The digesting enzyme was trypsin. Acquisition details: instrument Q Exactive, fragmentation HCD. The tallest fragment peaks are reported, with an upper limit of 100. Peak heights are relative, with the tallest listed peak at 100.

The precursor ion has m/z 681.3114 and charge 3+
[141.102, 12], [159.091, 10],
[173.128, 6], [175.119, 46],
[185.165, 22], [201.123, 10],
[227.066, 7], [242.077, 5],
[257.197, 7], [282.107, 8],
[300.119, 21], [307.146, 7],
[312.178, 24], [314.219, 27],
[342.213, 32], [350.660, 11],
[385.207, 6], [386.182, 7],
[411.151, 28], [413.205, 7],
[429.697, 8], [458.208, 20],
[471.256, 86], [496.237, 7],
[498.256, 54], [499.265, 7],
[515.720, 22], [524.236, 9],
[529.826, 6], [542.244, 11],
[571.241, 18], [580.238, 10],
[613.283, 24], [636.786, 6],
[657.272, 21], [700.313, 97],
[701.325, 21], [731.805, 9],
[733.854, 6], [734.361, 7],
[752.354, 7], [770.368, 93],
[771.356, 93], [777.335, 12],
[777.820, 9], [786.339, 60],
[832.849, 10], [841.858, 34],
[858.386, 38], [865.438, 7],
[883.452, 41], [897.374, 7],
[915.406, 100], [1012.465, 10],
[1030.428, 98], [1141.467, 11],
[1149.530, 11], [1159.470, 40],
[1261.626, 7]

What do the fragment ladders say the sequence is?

Since the precursor at m/z 681.3114 has charge 3+, its neutral mass is 2040.912 Da.

y series, read from the C-terminus, beginning at water plus a proton (19.018):
y1 175.119: +156.101 = R
y2 312.178: +137.059 = H
y3 498.256: +186.078 = W
y4 613.283: +115.027 = D
y5 700.313: +87.030 = S
y6 771.356: +71.043 = A
y7 858.386: +87.030 = S
y8 915.406: +57.020 = G
y9 1030.428: +115.022 = D
y10 1159.470: +129.042 = E
Last y -> MH+ (whole peptide): 882.45 = residues not identified by this step

b series, N-terminal end first, starting from the mass of a proton (1.007):
b? 342.213: +341.206 = residues not identified by this step
b? 471.256: +129.043 = E
b? 770.368: +299.112 = residues not identified by this step
b? 883.452: +113.084 = L/I

These singly charged ions give only part of the sequence: <gap 341.206>E<gap 299.112>LEDGSASDWHR. Leu and Ile weigh the same, so both are written L.

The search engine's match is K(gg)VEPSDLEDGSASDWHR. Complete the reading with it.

K(gg)V weighs 341.206, for the gap of 341.206.
PSD weighs 299.112, for the gap of 299.112.
Total: 2040.914 Da calculated, 2040.912 Da from the precursor.

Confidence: 0.99
Identified fragments:
159.09  imm(W)
175.12  y1
282.11  PSD-H2O internal
300.12  PSD internal
307.15  y4++
312.18  y2
314.22  a2
342.21  b2
350.66  y5++
386.18  y6++
413.21  VEPS internal
429.70  y7++
458.21  y8++
471.26  b3
498.26  y3
515.72  y9++
542.24  PSDLE internal
571.24  y10-H2O++
580.24  y10++
613.28  y4
636.79  y11++
657.27  PSDLED internal
700.31  y5
752.35  b6-H2O
770.37  b6
771.36  y6
777.34  y14-H2O++
777.82  y14-NH3++
786.34  y14++
841.86  y15-H2O++
858.39  y7
865.44  b7-H2O
883.45  b7
915.41  y8
1030.43  y9
1141.47  y10-H2O
1159.47  y10